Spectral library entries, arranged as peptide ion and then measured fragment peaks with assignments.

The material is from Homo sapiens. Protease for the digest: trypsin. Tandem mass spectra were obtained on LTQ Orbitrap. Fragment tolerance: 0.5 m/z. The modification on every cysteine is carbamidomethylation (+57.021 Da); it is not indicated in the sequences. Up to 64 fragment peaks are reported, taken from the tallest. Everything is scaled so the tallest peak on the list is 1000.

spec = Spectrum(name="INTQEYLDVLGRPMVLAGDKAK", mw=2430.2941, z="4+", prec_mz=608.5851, peakList=[(559.61, 1000), (735.95, 969), (678.68, 856, "y13^2"), (622.03, 768, "y12^2"), (442.33, 646), (501.81, 598), (785.80, 565, "y15^2"), (773.65, 526, "y21^3"), (735.34, 507), (856.69, 422), (518.31, 356, "y5"), (988.86, 322), (485.89, 316, "y14^3"), (702.31, 304, "y7"), (953.60, 290), (768.29, 255), (565.46, 230), (715.08, 225), (729.23, 221), (692.47, 212), (913.88, 211), (693.66, 207), (500.82, 192), (728.14, 192, "y14^2"), (696.02, 192), (816.35, 186), (679.52, 185), (659.41, 185), (807.40, 182), (865.87, 177), (580.66, 172), (547.50, 169), (988.11, 166, "y18^2"), (913.03, 164), (573.40, 161), (564.09, 159), (799.28, 157), (653.53, 153), (623.06, 150), (502.60, 143), (577.51, 140), (480.21, 139), (572.44, 138), (730.18, 138), (848.43, 132), (548.43, 129), (431.31, 129), (724.20, 129), (840.41, 125), (657.83, 125), (578.42, 124), (923.79, 122, "y17^2"), (839.40, 121), (732.59, 120), (847.42, 118), (582.99, 116), (556.08, 114), (742.17, 111), (533.04, 108), (430.27, 108), (696.90, 105), (686.31, 101), (452.54, 99), (469.83, 99)])
Conf.: 0.99